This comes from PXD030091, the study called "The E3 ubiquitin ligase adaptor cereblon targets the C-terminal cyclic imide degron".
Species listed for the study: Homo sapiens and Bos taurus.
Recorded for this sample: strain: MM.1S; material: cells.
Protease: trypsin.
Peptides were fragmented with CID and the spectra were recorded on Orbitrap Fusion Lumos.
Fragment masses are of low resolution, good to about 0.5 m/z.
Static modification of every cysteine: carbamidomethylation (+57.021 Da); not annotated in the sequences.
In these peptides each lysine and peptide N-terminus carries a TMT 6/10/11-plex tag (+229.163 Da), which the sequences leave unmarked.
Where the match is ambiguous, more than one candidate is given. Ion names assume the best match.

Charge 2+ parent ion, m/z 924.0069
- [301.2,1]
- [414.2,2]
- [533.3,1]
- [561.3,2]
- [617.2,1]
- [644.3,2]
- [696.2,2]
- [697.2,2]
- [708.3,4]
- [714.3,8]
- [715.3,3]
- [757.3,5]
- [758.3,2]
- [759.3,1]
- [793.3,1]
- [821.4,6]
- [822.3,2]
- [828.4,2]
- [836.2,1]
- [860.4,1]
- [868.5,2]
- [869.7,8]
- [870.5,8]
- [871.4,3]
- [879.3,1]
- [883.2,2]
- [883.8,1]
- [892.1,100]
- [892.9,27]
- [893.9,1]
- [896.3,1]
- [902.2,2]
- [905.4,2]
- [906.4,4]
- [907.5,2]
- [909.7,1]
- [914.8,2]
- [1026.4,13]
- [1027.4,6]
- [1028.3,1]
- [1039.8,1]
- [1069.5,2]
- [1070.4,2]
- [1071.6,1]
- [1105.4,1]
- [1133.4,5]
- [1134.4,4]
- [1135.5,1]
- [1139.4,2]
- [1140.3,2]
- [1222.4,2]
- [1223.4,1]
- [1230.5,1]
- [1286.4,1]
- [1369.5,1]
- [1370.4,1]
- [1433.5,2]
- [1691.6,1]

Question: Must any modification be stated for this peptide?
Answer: Yes (oxidation on M4).

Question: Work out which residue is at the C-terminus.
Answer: Arginine, i.e. R.

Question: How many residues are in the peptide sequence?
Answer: The peptide is 14 residues long.

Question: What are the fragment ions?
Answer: y9 (1026.4), y6 (714.3), b5 (821.4), y9 13C (1027.4), b8 (1133.4), b8 13C (1134.4), b4 (708.3), y6 13C (715.3), y10 (1139.4), y11++ (644.3), y12 (1433.5), y6-H2O (696.2), y10 13C (1140.3), b5 13C (822.3)

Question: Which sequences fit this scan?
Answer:
1. AIFM[Oxidation]IPTNPPPTFR | 99%

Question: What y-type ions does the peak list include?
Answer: y6, y9, y10, y11 and y12.

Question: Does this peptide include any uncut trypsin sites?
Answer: Zero.

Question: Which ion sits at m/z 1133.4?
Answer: m/z 1133.4 is identified as b8, representing the first 8 residues (AIFMIPTN), charge 1+.

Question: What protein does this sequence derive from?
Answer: Serine/threonine-protein kinase 3 (STK3, Q13188, Homo sapiens), residues 229 to 242 (shared; other genes: 3).